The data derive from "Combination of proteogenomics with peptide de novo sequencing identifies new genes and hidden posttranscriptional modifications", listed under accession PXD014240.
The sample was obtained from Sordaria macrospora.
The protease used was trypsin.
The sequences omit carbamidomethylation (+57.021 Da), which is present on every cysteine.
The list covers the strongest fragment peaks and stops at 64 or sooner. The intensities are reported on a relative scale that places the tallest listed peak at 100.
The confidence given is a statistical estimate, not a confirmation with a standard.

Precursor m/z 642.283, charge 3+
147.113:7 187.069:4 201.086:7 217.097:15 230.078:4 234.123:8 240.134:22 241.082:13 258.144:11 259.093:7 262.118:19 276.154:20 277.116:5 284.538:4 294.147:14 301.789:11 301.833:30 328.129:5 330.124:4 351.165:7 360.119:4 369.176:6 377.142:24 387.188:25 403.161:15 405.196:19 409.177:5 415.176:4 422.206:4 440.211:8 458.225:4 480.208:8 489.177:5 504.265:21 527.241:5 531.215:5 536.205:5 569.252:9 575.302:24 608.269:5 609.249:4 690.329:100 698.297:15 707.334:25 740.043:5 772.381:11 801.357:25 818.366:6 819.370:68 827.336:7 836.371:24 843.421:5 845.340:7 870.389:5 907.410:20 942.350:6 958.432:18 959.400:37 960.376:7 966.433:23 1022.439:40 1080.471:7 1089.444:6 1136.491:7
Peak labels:
y1	147.11
y2	276.15
y3	405.20
y4	504.27
y5	575.30
y6	690.33
y7	819.37
y8	966.43
y9	1080.47
b2	258.14
b4	458.23
b7	845.34
b8	959.40
y3-18	387.19
y7-18	801.36
b2-18	240.13
b4-18	440.21
b5-18	569.25
b6-18	698.30
b7-18	827.34
b8-17	942.35
b9-17	1089.44
b10-18(2+)	609.25
DA internal	187.07
AE internal	201.09
EE-18 internal	241.08
EE internal	259.09
FE internal	277.12
Possible peptides:
#1 EKAEEEENFEDAVEEK: 0.99
Theoretical neutral mass: 1923.8222 Da
Intensity explained: 57%
Bond coverage: 11 of 15
Protein's organism: Sordaria macrospora
Precursor neutral mass: 1923.827 Da
Likely also present: FNDAEVQADM[+15.9949]K (2+, m/z 642.28): b2 262.12, y2 294.15, b3 377.14, y3 409.18, y4 480.21, y5 608.27, y6 707.33, y8 907.41, y9 1022.44, y10 1136.49